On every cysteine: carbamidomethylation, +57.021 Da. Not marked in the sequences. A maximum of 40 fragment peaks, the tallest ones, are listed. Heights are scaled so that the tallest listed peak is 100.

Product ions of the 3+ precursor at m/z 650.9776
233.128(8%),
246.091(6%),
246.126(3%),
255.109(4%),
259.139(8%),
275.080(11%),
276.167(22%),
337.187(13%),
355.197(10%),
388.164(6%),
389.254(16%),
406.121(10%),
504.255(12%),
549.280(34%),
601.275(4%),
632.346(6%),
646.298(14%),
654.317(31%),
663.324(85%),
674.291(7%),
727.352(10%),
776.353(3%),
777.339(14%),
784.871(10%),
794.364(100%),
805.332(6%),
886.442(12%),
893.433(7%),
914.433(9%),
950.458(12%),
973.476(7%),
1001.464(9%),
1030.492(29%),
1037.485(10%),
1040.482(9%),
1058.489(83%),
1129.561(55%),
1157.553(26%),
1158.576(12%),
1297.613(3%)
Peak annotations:
ion	m/z
y2	276.167
y3	389.254
y4	549.280
y5	663.324
y6	794.364
y7	893.433
y8	950.458
y9	1037.485
y11	1297.613
y12++	727.352
y13++	784.871
b6	654.317
b8	914.433
b9	1001.464
b10	1058.489
b11	1157.553
y2-NH3	259.139
y5-NH3	646.298
y6-H2O	776.353
y6-NH3	777.339
b10-H2O	1040.482
a8	886.442
a9	973.476
a10	1030.492
a11	1129.561
MN internal	246.091
NC internal	275.080
NCL internal	388.164
MNC internal	406.121
RPYS internal	504.255
Leading candidate: (pyro)-QGTLDRPYSGVMNCLTR (firm, 99%)
Modified residues: cyclisation to pyroglutamate on the N-terminus
Precursor error: +1.1 ppm
Share of listed intensity explained: 90%
Cleavages seen: 11 of 16
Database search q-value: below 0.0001
Measured neutral mass: 1949.911 Da
Residues the ladder does not order: Q1-L4, P7-Y8, T16-R17

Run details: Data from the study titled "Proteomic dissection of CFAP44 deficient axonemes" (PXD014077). The sample was sourced from Leishmania mexicana MHOM/GT/2001/U1103. Recorded for this sample: strain: MHOM/GT/2001/U1103 Cas9 T7; material: flagellar skeletons (axonemes) of promastigotes; genotype: parental (Cas9 T7); extract: detergent- and salt-insoluble flagellar skeleton fraction. Digestion of the proteins employed trypsin. Spectra from Q Exactive, fragmentation method HCD.